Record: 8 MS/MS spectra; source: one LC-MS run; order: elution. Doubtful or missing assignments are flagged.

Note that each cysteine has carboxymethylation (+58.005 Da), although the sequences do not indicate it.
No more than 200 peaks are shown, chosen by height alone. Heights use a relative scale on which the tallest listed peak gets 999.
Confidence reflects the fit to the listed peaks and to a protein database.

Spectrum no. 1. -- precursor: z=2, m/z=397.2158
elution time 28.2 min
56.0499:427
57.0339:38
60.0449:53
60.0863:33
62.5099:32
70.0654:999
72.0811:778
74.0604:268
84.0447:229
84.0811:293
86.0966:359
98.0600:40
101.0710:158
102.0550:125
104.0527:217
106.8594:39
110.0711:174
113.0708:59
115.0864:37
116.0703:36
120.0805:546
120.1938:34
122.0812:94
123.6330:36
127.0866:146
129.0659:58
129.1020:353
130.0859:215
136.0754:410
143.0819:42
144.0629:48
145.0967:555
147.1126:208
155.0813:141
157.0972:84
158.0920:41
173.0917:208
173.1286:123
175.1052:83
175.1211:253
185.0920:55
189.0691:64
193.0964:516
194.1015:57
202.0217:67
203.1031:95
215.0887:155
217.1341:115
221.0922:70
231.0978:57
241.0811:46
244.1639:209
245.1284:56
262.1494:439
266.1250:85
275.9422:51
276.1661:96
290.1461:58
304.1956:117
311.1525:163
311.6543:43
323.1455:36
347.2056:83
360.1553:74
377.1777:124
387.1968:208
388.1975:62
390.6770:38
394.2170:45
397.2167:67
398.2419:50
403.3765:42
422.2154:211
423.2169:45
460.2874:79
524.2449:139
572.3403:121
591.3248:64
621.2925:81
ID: TTMLATR
Chance of being right: 0.70
Other possibilities: none close
Identified fragments:
- a1, 74.0604
- imm. L/I, 86.0966
- imm. M, 104.0527
- y1-NH3, 158.0920
- a2, 175.1052
- y1, 175.1211
- b2-H2O, 185.0920
- b2, 203.1031
- y2, 276.1661
- y3, 347.2056
- p^2, 397.2167
- y4, 460.2874
- y5, 591.3248

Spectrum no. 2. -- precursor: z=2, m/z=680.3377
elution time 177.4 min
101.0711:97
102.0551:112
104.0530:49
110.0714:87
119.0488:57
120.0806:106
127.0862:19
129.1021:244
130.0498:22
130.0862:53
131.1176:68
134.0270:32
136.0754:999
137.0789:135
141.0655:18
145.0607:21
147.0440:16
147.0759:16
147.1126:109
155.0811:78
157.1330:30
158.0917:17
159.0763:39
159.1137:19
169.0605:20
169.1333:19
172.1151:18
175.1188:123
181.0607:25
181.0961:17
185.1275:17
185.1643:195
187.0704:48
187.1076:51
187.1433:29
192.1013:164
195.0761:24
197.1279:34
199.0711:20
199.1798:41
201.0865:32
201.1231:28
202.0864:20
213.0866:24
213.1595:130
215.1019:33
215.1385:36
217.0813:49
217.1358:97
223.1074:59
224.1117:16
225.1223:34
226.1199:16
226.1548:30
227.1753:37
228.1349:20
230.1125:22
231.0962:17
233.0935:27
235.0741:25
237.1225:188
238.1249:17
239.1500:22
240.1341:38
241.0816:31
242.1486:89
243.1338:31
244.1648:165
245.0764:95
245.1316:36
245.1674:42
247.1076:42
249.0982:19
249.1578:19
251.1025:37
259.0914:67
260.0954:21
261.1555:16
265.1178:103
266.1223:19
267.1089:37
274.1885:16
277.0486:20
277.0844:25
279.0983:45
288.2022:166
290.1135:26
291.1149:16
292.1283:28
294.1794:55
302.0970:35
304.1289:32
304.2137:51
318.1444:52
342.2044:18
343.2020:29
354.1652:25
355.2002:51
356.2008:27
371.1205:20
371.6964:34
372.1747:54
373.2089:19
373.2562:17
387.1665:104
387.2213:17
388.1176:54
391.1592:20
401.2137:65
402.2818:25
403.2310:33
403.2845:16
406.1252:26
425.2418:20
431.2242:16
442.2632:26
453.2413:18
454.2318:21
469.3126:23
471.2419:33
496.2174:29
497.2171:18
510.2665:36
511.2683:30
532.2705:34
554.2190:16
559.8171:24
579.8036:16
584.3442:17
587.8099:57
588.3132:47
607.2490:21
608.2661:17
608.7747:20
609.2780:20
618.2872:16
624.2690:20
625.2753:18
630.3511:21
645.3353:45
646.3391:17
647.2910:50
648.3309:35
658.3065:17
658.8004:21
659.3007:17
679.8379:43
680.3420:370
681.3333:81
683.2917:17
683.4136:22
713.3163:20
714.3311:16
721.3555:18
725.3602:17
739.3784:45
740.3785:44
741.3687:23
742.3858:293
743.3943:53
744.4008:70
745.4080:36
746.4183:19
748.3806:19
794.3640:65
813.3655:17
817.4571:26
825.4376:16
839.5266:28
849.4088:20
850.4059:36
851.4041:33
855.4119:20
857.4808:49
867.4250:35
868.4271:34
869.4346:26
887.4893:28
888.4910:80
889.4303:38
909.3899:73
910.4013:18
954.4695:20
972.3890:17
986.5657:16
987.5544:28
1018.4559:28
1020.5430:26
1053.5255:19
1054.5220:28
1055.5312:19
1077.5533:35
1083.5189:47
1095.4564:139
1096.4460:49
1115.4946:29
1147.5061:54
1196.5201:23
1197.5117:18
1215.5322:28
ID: VLEEM[+15.9949]PPFPER
Chance of being right: 0.85
Other possibilities: none close
Identified fragments:
- imm. E, 102.0551
- imm. M, 104.0530
- imm. F, 120.0806
- y1-NH3, 158.0917
- y1, 175.1188
- a2, 185.1643
- b2, 213.1595
- b3, 342.2044
- y6^2, 371.6964
- y3, 401.2137
- b4, 471.2419
- y5, 645.3353
- y5 M+1, 646.3391
- p-CH4SO^2, 648.3309
- y6-NH3, 725.3602
- y6, 742.3858
- y6 M+1, 743.3943
- y7, 889.4303
- y8-CH4SO, 954.4695
- y8, 1018.4559
- y9, 1147.5061

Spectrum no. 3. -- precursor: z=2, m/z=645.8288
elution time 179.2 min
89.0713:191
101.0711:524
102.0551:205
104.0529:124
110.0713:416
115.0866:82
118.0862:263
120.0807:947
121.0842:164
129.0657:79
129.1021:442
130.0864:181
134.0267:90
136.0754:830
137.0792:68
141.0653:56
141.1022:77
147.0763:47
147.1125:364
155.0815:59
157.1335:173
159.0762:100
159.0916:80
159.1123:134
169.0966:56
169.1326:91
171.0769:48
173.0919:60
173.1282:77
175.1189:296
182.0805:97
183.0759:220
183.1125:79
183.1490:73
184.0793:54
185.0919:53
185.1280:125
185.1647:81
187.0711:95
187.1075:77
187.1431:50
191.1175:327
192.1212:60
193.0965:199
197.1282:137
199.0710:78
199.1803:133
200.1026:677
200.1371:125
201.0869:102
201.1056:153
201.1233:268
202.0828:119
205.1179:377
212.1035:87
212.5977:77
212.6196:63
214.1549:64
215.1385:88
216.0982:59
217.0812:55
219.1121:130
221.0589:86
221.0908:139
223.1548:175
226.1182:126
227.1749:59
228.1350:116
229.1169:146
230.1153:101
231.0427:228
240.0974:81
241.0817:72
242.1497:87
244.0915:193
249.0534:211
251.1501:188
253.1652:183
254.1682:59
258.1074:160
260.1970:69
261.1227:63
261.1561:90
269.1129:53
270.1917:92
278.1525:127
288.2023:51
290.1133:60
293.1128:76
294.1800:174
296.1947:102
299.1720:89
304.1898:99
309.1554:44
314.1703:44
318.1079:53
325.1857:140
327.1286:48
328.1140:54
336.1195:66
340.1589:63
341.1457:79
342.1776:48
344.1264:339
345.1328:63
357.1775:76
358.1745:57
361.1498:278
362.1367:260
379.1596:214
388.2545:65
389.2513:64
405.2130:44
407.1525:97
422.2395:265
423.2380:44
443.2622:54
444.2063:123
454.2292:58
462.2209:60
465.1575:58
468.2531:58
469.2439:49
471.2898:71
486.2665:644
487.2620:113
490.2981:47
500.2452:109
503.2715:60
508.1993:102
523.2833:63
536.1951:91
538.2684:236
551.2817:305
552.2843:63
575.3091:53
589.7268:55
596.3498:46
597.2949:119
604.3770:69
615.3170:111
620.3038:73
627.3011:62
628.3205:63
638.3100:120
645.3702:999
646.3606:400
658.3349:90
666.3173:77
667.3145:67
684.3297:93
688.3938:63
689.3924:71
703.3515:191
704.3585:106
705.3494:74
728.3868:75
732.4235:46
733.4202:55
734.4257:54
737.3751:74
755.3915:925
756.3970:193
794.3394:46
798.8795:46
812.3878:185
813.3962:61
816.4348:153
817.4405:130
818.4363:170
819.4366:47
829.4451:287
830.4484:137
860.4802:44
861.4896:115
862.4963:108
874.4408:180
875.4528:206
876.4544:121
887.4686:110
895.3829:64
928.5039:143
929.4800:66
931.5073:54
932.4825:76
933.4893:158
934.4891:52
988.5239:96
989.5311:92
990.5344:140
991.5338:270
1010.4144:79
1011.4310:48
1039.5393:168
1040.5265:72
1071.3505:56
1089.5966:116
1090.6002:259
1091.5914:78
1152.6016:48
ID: CSLVTLEPGANK as its M+1 isotope
Chance of being right: 0.99
Other possibilities: none close
Identified fragments:
- imm. E, 102.0551
- y1-H2O, 129.1021
- y1-NH3, 130.0864
- a1, 134.0267
- y1, 147.1125
- a2, 221.0589
- b2-H2O, 231.0427
- b2, 249.0534
- y2, 261.1561
- b3-H2O, 344.1264
- b3-H2O M+1, 345.1328
- b3, 362.1367
- y5-NH3, 469.2439
- y5, 486.2665
- y6-H2O, 597.2949
- y6, 615.3170
- y7, 728.3868
- y8, 829.4451
- y8 M+1, 830.4484
- y9, 928.5039

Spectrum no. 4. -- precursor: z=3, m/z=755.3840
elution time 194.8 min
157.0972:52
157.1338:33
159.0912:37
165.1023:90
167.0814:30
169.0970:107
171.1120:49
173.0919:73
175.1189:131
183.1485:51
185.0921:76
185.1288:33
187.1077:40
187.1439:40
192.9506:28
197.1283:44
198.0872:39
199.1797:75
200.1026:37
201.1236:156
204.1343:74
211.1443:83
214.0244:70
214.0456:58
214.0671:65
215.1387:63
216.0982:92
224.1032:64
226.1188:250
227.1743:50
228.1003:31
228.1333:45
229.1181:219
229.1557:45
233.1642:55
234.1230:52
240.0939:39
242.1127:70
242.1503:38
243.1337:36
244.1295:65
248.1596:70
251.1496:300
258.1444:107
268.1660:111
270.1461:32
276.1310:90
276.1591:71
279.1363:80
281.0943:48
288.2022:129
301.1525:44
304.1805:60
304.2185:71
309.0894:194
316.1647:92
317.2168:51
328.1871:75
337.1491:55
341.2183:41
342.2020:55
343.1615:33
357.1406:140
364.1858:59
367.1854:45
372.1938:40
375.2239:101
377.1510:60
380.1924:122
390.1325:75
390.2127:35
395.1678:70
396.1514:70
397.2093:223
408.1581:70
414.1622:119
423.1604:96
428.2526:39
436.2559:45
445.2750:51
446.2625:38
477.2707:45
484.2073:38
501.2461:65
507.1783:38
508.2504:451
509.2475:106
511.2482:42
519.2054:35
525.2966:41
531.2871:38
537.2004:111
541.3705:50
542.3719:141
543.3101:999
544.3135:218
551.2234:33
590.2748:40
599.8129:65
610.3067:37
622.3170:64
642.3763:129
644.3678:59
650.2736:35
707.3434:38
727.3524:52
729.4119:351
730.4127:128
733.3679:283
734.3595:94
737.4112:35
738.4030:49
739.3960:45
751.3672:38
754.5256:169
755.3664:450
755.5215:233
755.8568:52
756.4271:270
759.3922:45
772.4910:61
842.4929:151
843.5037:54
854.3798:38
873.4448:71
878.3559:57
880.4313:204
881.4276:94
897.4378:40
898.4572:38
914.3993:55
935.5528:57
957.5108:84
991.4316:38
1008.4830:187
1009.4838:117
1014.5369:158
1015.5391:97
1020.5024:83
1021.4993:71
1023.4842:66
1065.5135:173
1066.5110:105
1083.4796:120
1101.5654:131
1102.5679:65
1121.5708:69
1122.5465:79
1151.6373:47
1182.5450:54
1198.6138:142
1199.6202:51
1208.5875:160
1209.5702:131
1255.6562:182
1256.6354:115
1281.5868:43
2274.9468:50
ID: LHEQPQFQGPSGDLSVPAVEK as its M+1 isotope
Chance of being right: 0.99
Other possibilities: none close
Identified fragments:
- internal PS-CO, 157.0972
- internal PS-H2O, 167.0814
- internal PA, 169.0970
- internal AV, 171.1120
- internal PS, 185.0921
- internal SV, 187.1077
- internal VP, 197.1283
- internal LS, 201.1236
- internal GPS-H2O, 224.1032
- internal QP, 226.1188
- internal DL, 229.1181
- internal GPS, 242.1127
- b2, 251.1496
- y2-H2O, 258.1444
- internal VPA, 268.1660
- internal QF, 276.1310
- y2, 276.1591
- internal PSGD, 357.1406
- b6^2, 367.1854
- y3, 375.2239
- b3, 380.1924
- internal HEQ, 395.1678
- internal PAVE, 397.2093
- y4-H2O, 428.2526
- y4, 446.2625
- internal QPQF, 501.2461
- b4, 508.2504
- y5-H2O, 525.2966
- y5, 543.3101
- y5 M+1, 544.3135
- y12^2, 599.8129
- y6, 642.3763
- y7, 729.4119
- y7 M+1, 730.4127
- b6, 733.3679
- y8, 842.4929
- y8 M+1, 843.5037
- b7, 880.4313
- b7 M+1, 881.4276
- y9, 957.5108
- b8, 1008.4830
- b8 M+1, 1009.4838
- y10, 1014.5369
- y10 M+1, 1015.5391
- b9, 1065.5135
- b9 M+1, 1066.5110
- y11, 1101.5654
- y11 M+1, 1102.5679
- y12, 1198.6138
- y12 M+1, 1199.6202
- y13, 1255.6562

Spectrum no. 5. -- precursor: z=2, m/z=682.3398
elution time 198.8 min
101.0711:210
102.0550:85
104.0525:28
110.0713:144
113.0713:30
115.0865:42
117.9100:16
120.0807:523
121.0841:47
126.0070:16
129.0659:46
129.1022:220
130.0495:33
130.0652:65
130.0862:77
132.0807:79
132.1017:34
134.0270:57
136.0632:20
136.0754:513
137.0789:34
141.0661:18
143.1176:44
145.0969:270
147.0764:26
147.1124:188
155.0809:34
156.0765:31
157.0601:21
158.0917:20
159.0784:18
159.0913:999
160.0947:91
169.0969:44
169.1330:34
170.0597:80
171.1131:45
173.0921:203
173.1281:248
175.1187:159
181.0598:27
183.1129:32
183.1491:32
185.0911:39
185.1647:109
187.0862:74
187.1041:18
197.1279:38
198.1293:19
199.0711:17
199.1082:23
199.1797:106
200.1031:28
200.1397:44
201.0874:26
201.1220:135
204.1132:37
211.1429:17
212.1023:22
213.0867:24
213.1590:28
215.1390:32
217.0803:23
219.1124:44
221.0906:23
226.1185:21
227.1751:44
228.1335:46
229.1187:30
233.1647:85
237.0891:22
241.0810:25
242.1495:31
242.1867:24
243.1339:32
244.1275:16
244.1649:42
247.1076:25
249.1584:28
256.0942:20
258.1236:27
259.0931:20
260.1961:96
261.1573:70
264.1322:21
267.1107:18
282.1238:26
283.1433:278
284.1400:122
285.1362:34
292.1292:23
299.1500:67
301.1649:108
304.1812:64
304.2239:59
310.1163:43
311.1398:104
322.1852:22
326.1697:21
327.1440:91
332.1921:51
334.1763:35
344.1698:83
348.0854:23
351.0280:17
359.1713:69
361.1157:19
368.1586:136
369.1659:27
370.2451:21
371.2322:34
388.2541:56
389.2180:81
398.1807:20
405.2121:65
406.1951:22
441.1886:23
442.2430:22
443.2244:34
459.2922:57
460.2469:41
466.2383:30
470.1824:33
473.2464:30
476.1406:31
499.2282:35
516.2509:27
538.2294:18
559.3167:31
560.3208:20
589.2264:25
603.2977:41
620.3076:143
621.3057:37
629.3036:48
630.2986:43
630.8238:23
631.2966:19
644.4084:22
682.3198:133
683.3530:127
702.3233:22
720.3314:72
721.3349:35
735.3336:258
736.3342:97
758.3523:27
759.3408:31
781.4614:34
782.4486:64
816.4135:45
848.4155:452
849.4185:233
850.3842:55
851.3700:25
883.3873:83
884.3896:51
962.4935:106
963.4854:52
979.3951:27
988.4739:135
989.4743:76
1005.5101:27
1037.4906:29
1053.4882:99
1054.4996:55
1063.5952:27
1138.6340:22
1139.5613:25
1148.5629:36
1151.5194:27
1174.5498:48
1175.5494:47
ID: TAWRLDCAQLK as its M+1 isotope
Chance of being right: 0.90
Other possibilities: none close
Identified fragments:
- imm. Q, 101.0711
- y1-H2O, 129.1022
- y1-NH3, 130.0862
- a2, 145.0969
- y1, 147.1124
- b2-H2O, 155.0809
- imm. W, 159.0913
- imm. W M+1, 160.0947
- b2, 173.0921
- y2-H2O, 242.1867
- y2, 260.1961
- internal DCA, 348.0854
- b3, 359.1713
- internal CAQ, 361.1157
- y3-H2O, 370.2451
- y3-NH3, 371.2322
- y3, 388.2541
- y4, 459.2922
- internal DCAQ, 476.1406
- y5, 620.3076
- y5 M+1, 621.3057
- y6, 735.3336
- y6 M+1, 736.3342
- y7, 848.4155
- y7 M+1, 849.4185

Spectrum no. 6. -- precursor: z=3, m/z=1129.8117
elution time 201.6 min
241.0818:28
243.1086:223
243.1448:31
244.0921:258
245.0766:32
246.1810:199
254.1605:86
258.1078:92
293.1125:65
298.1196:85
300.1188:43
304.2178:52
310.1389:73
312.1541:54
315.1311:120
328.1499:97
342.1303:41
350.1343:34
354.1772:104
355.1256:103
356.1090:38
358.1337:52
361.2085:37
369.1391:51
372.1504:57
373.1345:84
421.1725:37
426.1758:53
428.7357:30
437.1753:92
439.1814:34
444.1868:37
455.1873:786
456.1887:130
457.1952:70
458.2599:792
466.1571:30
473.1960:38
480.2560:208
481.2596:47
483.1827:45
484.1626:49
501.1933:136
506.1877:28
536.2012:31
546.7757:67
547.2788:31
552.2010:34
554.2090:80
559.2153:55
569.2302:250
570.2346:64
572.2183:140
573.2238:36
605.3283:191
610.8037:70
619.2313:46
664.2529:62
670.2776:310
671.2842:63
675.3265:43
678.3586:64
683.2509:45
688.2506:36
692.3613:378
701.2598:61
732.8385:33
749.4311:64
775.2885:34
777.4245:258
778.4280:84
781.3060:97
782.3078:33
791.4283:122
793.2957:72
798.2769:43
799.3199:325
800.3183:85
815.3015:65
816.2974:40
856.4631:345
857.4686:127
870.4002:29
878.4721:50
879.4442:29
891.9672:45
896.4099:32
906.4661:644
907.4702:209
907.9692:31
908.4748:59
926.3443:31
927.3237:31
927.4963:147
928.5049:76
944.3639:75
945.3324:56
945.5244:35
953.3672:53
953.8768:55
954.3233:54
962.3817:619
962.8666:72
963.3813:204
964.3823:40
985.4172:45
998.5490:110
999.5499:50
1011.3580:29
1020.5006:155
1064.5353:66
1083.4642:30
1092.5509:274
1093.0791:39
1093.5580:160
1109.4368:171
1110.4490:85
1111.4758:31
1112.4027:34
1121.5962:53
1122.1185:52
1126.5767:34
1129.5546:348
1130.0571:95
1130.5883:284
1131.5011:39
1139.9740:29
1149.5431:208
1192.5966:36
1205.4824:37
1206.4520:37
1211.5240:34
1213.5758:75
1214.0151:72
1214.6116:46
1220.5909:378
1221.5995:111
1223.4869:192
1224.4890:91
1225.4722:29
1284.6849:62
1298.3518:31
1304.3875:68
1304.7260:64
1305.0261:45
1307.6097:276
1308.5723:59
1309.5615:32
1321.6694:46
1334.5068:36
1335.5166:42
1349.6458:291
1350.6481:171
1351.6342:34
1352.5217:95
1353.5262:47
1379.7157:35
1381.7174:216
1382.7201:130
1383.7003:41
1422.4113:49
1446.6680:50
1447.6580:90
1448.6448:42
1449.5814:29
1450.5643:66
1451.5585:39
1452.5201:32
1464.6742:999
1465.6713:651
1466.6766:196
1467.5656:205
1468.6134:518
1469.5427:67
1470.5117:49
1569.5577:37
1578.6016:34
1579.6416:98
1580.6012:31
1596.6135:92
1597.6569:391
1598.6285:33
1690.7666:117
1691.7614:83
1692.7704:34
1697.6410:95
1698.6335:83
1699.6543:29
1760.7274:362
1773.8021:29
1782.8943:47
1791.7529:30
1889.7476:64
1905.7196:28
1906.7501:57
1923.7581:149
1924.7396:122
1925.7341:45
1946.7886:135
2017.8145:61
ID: RPPEPTVEWQEDPETEDENFYETNPDSH
Chance of being right: 0.99
Other possibilities: none close
Identified fragments:
- y2, 243.1086
- internal EN, 244.0921
- internal ED, 245.0766
- b2, 254.1605
- internal QE, 258.1078
- internal YE, 293.1125
- internal PDS, 300.1188
- internal EPT-H2O, 310.1389
- internal EPT, 328.1499
- internal EDP, 342.1303
- internal QED-H2O, 355.1256
- y3, 358.1337
- internal QED, 373.1345
- internal EWQ-H2O, 426.1758
- y4-H2O, 437.1753
- internal EWQ, 444.1868
- y4, 455.1873
- y4 M+1, 456.1887
- internal PETE, 457.1952
- b4, 480.2560
- b4 M+1, 481.2596
- internal DENF, 506.1877
- b9^2, 546.7757
- b9^2 M+1, 547.2788
- y5-NH3, 552.2010
- internal WQED, 559.2153
- y5, 569.2302
- y5 M+1, 570.2346
- internal PETED, 572.2183
- internal PETED M+1, 573.2238
- b10^2, 610.8037
- y6, 670.2776
- y6 M+1, 671.2842
- b11^2, 675.3265
- b6, 678.3586
- internal PETEDE, 701.2598
- b12^2, 732.8385
- a7, 749.4311
- b7, 777.4245
- b7 M+1, 778.4280
- y7-H2O, 781.3060
- y7-H2O M+1, 782.3078
- y7, 799.3199
- y7 M+1, 800.3183
- a8, 878.4721
- b15^2, 896.4099
- b8, 906.4661
- b8 M+1, 907.4702
- b8 M+2, 908.4748
- y8-H2O, 944.3639
- y16-H2O^2, 953.3672
- y16-H2O^2 M+1, 953.8768
- y8, 962.3817
- y8 M+1, 963.3813
- y8 M+2, 964.3823
- b9, 1092.5509
- b9 M+1, 1093.5580
- y10-H2O, 1205.4824
- y10, 1223.4869
- y10 M+1, 1224.4890
- y11-NH3, 1335.5166
- b11, 1349.6458
- b11 M+1, 1350.6481
- b12-H2O, 1446.6680
- b12-NH3, 1447.6580
- b12, 1464.6742
- b12 M+1, 1465.6713
- b12 M+2, 1466.6766
- y12, 1467.5656
- y13-H2O, 1578.6016
- y13, 1596.6135
- b14, 1690.7666
- b14 M+1, 1691.7614
- b14 M+2, 1692.7704
- y14, 1697.6410
- y14 M+1, 1698.6335
- b15-H2O, 1773.8021
- y16-H2O, 1905.7196
- y16, 1923.7581

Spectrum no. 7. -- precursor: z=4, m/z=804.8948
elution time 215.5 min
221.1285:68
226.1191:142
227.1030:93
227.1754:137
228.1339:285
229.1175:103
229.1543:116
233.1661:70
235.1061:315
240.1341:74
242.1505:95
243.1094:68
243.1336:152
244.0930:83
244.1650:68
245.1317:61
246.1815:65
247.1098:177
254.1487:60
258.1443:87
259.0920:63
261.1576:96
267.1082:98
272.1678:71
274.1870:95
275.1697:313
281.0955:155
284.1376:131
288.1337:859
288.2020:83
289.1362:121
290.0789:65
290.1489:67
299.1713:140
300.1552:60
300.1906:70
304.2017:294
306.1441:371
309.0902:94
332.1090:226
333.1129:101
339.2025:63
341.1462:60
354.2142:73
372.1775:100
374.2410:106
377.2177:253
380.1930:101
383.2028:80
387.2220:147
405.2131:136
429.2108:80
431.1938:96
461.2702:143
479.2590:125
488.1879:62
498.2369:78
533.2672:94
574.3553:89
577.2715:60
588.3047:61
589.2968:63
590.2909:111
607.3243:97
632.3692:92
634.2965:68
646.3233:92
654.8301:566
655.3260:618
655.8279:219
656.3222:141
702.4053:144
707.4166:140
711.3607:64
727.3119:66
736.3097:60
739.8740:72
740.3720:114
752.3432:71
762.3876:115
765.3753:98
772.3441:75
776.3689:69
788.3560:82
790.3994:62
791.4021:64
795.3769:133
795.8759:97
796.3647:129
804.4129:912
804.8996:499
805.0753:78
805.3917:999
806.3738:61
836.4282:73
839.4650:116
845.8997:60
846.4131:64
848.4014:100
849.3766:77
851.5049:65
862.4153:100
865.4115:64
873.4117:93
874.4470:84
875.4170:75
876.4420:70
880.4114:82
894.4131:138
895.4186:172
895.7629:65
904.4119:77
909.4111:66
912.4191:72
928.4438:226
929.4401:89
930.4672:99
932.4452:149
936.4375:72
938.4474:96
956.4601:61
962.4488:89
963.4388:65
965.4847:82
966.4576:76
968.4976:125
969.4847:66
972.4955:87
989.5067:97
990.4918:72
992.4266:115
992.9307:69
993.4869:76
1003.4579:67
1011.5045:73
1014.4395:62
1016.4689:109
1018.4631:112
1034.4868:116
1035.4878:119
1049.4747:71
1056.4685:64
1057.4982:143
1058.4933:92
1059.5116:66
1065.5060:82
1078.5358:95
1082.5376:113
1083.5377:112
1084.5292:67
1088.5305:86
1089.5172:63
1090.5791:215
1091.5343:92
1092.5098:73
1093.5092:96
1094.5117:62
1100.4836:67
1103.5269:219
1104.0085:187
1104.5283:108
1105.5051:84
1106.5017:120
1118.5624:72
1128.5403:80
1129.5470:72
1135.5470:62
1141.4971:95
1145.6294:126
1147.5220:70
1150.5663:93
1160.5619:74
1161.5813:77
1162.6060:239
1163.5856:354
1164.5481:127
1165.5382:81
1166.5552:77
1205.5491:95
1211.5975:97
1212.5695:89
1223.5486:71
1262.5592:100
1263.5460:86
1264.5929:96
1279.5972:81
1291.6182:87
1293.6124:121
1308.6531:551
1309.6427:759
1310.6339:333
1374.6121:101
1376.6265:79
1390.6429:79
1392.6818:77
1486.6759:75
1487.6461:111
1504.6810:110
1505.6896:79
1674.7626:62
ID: FSAVQVLEHPWVN[+0.9840]DDGLPENEHQLSVAGK
Chance of being right: 0.40
Other possibilities: FSAVQVLEHPWVNDDGLPEN[+0.9840]EHQLSVAGK - 0.25
Identified fragments for the leading candidate:
- internal VAG, 228.1339
- b2, 235.1061
- y3-NH3, 258.1443
- y3, 275.1697
- b3-H2O, 288.1337
- b3-H2O M+1, 289.1362
- internal AVQ, 299.1713
- internal LSV, 300.1906
- b3, 306.1441
- internal PEN, 341.1462
- y4, 374.2410
- a4, 377.2177
- internal LEH, 380.1930
- b4, 405.2131
- y5, 461.2702
- internal VLEH, 479.2590
- internal PWVN[+0.9840], 498.2369
- b5, 533.2672
- y6, 574.3553
- y12-NH3^2, 646.3233
- y12^2, 654.8301
- y12^2 M+1, 655.3260
- y12^2 M+2, 655.8279
- y7, 702.4053
- y13^2, 711.3607
- y14^2, 739.8740
- y14^2 M+1, 740.3720
- y8, 839.4650
- y16-H2O^2, 845.8997
- y23^3, 862.4153
- b8, 874.4470
- y24^3, 895.4186
- y17^2, 912.4191
- y9, 968.4976
- b9, 1011.5045
- b19-NH3^2, 1059.5116
- y10, 1082.5376
- y10 M+1, 1083.5377
- b10-H2O, 1090.5791
- b10-NH3, 1091.5343
- y20^2, 1103.5269
- y11, 1211.5975
- y12-NH3, 1291.6182
- y12, 1308.6531

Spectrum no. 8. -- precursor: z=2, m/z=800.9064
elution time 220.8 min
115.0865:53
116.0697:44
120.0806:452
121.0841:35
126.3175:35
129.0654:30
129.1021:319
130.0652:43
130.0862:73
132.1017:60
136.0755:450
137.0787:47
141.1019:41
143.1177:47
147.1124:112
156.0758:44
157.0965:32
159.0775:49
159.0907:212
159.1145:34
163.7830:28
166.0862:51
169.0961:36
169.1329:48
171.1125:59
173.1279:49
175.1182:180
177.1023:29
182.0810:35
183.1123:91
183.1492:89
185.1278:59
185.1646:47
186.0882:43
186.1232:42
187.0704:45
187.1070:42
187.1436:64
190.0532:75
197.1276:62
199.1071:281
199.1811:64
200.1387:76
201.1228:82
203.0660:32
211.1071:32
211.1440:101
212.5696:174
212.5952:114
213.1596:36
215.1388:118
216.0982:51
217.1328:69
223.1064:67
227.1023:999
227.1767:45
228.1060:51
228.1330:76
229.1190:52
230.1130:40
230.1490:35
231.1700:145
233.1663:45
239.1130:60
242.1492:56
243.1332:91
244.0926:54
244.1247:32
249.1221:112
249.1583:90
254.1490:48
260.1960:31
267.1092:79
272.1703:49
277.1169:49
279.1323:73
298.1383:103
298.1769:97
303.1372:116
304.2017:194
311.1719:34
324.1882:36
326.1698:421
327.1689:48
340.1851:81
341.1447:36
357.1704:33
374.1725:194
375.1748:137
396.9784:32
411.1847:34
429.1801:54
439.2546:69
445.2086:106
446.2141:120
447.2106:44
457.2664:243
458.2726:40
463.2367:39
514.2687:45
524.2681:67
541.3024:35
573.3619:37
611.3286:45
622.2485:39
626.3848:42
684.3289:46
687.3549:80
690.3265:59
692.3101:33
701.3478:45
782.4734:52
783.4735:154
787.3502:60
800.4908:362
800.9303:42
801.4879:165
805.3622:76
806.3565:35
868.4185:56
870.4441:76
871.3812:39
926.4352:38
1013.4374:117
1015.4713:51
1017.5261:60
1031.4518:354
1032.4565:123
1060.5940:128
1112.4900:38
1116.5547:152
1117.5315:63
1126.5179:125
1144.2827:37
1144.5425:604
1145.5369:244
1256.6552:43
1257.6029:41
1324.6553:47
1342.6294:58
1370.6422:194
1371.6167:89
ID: EFAWRDPELPEVI
Chance of being right: 0.99
Other possibilities: none close
Identified fragments:
- imm. F, 120.0806
- imm. F M+1, 121.0841
- y1, 132.1017
- imm. W, 159.0907
- y2-H2O, 213.1596
- y2, 231.1700
- a2, 249.1221
- b2, 277.1169
- internal PEV, 326.1698
- internal PEL, 340.1851
- y4-H2O, 439.2546
- y4, 457.2664
- y4 M+1, 458.2726
- b5, 690.3265
- b6-H2O, 787.3502
- b6, 805.3622
- b8-H2O, 1013.4374
- b8, 1031.4518
- b8 M+1, 1032.4565
- b9-H2O, 1126.5179
- b9, 1144.5425
- b9 M+1, 1145.5369
- b11, 1370.6422

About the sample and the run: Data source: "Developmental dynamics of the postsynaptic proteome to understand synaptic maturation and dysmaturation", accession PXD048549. Species listed for the study: Callithrix jacchus and Mus musculus. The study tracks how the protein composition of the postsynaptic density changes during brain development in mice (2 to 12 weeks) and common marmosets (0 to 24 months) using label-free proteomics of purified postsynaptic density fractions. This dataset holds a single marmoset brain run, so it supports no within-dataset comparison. The sample: health: normal; time: adult; extract: postsynaptic density fraction. Proteolysis was carried out with trypsin. Spectra from Q Exactive HF-X, fragmentation method HCD.